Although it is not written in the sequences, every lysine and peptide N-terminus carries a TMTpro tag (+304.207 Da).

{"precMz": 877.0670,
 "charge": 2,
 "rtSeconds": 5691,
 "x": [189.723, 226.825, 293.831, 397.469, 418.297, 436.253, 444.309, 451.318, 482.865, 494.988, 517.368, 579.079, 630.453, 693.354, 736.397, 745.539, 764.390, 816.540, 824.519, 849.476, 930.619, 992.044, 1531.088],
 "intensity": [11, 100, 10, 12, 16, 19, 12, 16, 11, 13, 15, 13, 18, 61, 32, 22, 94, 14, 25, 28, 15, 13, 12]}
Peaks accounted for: b1 = 418.297; y1 = 451.318; b2 = 517.368; b3 = 630.453; b4 = 816.540; y4 = 824.519
Candidate: LVIWLPLYK [very high, 99%]
Formula: C76[13C]14H143N13[15N]4O17 | Calculated mass: 1752.1199 Da | Error: -0.3 ppm | Explained intensity: 18% | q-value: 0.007 | Precursor neutral mass: 1752.119 Da | Stretches of unproven order: P6-Y8

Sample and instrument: Cleavage enzyme: trypsin. Instrument = Orbitrap Fusion Lumos.